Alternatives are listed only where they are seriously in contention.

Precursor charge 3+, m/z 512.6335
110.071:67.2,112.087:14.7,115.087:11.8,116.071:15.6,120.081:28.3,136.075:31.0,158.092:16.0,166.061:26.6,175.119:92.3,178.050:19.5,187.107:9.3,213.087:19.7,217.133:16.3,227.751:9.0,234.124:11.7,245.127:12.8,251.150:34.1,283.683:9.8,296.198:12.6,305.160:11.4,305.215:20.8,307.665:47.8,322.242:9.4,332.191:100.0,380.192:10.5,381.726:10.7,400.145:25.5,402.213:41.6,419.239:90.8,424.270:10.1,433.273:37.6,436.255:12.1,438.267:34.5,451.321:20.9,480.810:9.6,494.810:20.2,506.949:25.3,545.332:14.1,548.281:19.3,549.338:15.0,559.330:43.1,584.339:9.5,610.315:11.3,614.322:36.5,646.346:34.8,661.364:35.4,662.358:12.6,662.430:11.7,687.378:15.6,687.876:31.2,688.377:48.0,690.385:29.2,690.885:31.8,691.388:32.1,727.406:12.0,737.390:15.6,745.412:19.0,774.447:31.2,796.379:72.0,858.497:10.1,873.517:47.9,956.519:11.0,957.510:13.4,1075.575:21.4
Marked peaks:
175.119: y1 +R
419.239: y3 +PF
548.281: y4 +E
661.364: y5 +L
774.447: y6 +L
873.517: y7 +V
1075.575: y9 +SD
332.191: b3²⁺ +(+304.21)-RSD
381.726: b4²⁺ +V
438.267: b5²⁺ +L
494.810: b6²⁺ +L
559.330: b7²⁺ +E
158.092: y1-NH3
305.160: y2-NH3
402.213: y3-NH3
646.346: b3-NH3
745.412: b4-NH3
858.497: b5-NH3
217.133: internal PF-CO
245.127: internal PF
112.087: imm R-NH3
120.081: imm F
305.215: whole tag
Matches:
#1 (+304.21)-RSDVLLEPFR: 0.99
Molecular formula: C63[13C]7H115N17[15N]2O19 | Intensity explained: 46% | Bond coverage: 7 of 9 | Species: Homo sapiens | Neutral mass: 1534.879 Da

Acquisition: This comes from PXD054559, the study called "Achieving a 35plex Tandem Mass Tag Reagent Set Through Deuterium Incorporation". Organism: Homo sapiens. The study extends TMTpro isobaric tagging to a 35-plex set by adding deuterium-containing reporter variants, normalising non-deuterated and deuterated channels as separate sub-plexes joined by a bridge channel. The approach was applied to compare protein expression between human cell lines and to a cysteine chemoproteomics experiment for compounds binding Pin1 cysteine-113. Sample details: material: cells. The digestion used trypsin. Fragmented by HCD.